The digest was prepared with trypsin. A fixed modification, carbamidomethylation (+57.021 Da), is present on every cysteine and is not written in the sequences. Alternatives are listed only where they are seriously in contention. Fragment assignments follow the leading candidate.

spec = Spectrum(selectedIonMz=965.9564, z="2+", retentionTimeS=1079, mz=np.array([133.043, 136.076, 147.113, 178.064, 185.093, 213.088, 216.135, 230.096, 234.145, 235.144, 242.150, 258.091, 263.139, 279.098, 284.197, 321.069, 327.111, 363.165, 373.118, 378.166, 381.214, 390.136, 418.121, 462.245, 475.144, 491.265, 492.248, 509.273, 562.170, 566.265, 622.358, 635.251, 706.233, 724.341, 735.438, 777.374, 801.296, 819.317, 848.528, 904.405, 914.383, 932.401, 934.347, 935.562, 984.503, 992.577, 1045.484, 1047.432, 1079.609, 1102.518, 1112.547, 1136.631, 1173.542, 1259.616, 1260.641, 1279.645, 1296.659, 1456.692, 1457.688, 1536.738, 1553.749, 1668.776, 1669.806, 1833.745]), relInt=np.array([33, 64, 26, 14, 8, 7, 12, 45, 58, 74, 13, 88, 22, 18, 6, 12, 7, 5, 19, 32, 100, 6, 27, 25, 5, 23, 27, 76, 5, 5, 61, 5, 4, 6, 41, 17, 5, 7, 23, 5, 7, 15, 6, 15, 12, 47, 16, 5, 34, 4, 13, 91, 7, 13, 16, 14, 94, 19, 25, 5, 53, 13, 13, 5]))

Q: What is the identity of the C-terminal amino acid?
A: Residue: lysine (K).

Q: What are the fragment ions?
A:
- 147.113: y1 +K
- 234.145: y2 +S
- 381.214: y3 +F
- 509.273: y4 +Q
- 622.358: y5 +L
- 735.438: y6 +L
- 848.528: y7 +L
- 935.562: y8 +S
- 992.577: y9 +G
- 1079.609: y10 +S
- 1136.631: y11 +G
- 1296.659: y12 +C
- 1456.692: y13 +C
- 1553.749: y14 +P
- 777.374: y14^2+
- 1668.776: y15 +D
- 263.139: b2 +VY
- 378.166: b3 +D
- 635.251: b5 +PC
- 216.135: y2-18
- 491.265: y4-18
- 492.248: y4-17
- 1279.645: y12-17
- 235.144: a2
- 185.093: internal-DP-28
- 213.088: internal-DP
- 230.096: internal-PC-28
- 242.150: internal-LQ
- 258.091: internal-PC
- 279.098: internal-YD
- 321.069: internal-CC
- 363.165: internal-QFS
- 373.118: internal-DPC
- 418.121: internal-PCC
- 475.144: internal-PCCG
- 562.170: internal-PCCGS
- 133.043: C(cam) immonium
- 136.076: Y immonium
- 1457.688: y13 13C
- 1669.806: y15 13C

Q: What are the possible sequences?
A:
1) VYDPCCGSGSLLLQFSK 99%

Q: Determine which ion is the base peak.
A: m/z 381.214: y3, the last 3 residues (FSK), charge 1+.

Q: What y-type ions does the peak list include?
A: y1, y2, y3, y4, y5, y6, y7, y8, y9, y10, y11, y12, y13, y14 and y15.